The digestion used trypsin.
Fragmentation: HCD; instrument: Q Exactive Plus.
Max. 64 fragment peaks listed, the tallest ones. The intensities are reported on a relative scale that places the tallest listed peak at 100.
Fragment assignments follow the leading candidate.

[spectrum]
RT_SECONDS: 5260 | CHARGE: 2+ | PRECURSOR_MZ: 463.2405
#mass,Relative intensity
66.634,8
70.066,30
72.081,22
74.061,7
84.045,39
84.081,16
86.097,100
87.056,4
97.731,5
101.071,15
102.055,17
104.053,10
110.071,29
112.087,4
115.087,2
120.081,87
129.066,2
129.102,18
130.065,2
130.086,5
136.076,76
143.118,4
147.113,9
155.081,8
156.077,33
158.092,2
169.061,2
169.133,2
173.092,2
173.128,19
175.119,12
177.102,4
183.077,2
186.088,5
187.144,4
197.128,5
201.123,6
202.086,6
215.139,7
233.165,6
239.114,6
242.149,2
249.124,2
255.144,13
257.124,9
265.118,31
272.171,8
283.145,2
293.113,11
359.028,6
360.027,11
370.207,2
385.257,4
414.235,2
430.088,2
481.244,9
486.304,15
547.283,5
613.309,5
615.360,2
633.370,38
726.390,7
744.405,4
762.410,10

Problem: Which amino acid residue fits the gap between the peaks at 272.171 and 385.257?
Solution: The two peaks differ by 113.086; this matches leucine or isoleucine (L/I), residue mass 113.084.

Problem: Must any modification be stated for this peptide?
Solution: The answer is no.

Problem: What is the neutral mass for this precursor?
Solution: 924.466 Da; that is (m/z − 1.00728) times 2.

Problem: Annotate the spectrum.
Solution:
- y1 +R, 175.119
- y2 +P, 272.171
- y3 +L, 385.257
- y4 +T, 486.304
- y5 +F, 633.370
- y6 +E, 762.410
- b2 +YE, 293.113
- y1-NH3, 158.092
- y2-NH3, 255.144
- y5-H2O, 615.360
- y6-H2O, 744.405
- a2, 265.118
- internal TL-CO, 187.144
- internal TL-H2O, 197.128
- internal TL, 215.139
- internal FT, 249.124
- imm(P), 70.066
- imm(T), 74.061
- imm(E-H2O), 84.045
- imm(L/I), 86.097
- imm(E), 102.055
- imm(R-NH3), 112.087
- imm(F), 120.081
- imm(Y), 136.076

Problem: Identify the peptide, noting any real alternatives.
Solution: YEFTLPR - 99%

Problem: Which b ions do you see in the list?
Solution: b2.

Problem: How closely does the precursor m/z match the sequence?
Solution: The calculated m/z is 463.2425, so the error is -4.4 ppm.

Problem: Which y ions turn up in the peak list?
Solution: y1, y2, y3, y4, y5 and y6.

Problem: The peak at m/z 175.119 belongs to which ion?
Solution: The peak at m/z 175.119 is the ion y1, which here means the last residue (R), charge 1+.